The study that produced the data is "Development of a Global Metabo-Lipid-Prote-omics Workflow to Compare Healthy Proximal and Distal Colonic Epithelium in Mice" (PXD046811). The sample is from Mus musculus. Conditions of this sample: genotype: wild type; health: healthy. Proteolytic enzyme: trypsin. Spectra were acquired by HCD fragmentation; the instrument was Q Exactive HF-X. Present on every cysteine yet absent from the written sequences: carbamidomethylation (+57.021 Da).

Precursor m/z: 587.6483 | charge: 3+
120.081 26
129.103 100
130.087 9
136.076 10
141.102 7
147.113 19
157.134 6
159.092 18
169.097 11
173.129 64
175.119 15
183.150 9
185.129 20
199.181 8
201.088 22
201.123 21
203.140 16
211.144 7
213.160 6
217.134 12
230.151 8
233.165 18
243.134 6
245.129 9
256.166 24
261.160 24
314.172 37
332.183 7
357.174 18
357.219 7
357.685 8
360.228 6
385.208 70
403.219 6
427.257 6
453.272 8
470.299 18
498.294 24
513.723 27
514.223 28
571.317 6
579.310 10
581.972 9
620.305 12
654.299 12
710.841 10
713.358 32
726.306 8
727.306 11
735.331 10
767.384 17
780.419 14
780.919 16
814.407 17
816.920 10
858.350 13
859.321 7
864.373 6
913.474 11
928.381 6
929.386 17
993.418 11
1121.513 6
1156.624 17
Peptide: KVIIWKEEN[+0.9840]GTWEK (0.99)
Share of listed intensity explained: 25%; Bond coverage: 10 of 13; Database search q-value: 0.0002; Precursor neutral mass: 1759.923 Da; Stretches of unproven order: G10-E13
Peaks accounted for:
120.081 26 ?
129.103 100 y_1-H2O
130.087 9 y_1-NH3
136.076 10 ?
141.102 7 ?
147.113 19 y_1
157.134 6 ?
159.092 18 imm. W
169.097 11 ?
173.129 64 ?
175.119 15 ?
183.150 9 ?
185.129 20 ?
199.181 8 ?
201.088 22 ?
201.123 21 ?
203.140 16 ?
211.144 7 b_2-NH3
213.160 6 ?
217.134 12 ?
230.151 8 ?
233.165 18 ?
243.134 6 ?
245.129 9 ?
256.166 24 ?
261.160 24 ?
314.172 37 ?
332.183 7 ?
357.174 18 ?
357.219 7 ?
357.685 8 ?
360.228 6 ?
385.208 70 ?
403.219 6 ?
427.257 6 ?
453.272 8 ?
470.299 18 ?
498.294 24 ?
513.723 27 ?
514.223 28 ?
571.317 6 b_9^2+
579.310 10 ?
581.972 9 prec-NH3^3+
620.305 12 y_5
654.299 12 y_10^2+
710.841 10 y_11^2+
713.358 32 ?
726.306 8 ?
727.306 11 ?
735.331 10 y_6
767.384 17 y_12^2+
780.419 14 ?
780.919 16 ?
814.407 17 ?
816.920 10 y_13^2+
858.350 13 ?
859.321 7 ?
864.373 6 y_7
913.474 11 ?
928.381 6 ?
929.386 17 ?
993.418 11 y_8
1121.513 6 y_9
1156.624 17 ?